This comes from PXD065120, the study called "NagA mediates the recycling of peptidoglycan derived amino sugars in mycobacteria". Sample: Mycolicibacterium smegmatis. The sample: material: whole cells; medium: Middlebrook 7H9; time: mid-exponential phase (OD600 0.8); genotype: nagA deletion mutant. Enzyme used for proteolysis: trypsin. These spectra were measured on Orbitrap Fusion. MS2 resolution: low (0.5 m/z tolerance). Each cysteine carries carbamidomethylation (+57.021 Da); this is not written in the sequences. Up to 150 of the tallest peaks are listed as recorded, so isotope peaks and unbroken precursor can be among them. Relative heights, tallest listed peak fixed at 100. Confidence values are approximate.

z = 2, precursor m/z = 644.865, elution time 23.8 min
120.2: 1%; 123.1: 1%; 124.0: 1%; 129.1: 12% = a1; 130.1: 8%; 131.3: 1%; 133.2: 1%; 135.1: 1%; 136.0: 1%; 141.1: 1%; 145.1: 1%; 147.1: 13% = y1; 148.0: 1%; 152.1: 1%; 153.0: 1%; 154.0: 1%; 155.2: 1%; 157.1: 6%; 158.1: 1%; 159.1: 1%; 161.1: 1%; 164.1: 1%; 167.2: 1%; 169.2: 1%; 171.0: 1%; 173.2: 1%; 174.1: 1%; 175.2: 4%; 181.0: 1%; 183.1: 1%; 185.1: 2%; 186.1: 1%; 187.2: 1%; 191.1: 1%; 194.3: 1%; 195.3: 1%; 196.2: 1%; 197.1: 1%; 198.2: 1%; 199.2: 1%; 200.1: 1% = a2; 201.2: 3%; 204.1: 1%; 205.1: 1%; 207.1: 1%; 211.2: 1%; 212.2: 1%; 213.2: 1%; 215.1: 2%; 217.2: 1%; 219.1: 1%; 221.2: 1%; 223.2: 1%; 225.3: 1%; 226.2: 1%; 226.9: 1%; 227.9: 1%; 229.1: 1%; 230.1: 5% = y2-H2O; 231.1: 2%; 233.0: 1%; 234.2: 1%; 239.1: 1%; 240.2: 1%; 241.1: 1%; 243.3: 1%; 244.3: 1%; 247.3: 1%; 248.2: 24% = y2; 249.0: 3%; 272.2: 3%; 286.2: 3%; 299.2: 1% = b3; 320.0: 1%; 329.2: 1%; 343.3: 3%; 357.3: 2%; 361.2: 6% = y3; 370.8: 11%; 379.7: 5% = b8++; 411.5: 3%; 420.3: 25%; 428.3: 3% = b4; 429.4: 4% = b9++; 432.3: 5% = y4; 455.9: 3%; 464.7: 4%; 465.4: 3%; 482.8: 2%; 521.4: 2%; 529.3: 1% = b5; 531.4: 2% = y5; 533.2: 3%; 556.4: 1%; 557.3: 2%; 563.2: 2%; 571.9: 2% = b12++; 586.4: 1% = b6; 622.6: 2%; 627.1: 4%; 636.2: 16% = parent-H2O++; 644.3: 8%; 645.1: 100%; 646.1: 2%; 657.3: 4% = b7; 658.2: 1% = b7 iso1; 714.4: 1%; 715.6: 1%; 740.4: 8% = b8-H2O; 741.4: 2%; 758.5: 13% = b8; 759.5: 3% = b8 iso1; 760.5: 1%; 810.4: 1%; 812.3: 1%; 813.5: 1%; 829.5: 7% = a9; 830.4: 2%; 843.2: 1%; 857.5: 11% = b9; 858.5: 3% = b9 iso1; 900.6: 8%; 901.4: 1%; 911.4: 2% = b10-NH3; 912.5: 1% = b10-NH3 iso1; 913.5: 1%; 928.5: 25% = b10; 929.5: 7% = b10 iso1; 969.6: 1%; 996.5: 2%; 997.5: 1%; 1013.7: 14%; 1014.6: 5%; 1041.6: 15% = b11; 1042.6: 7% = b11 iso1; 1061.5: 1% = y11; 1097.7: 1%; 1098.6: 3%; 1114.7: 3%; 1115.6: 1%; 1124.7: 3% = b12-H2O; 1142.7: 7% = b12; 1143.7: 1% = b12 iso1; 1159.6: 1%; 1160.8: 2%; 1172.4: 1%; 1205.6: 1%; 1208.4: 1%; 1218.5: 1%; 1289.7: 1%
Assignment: RAAETGATVALTK
Conf.: high, 99%
Matched intensity: 42%
Bond coverage: 11 of 12
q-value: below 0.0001
Protein: Ornithine carbamoyltransferase (argF, A0QYS8)
Position in protein: 197-209
Species: Mycolicibacterium smegmatis
Residues whose order the peaks leave open: R1-A2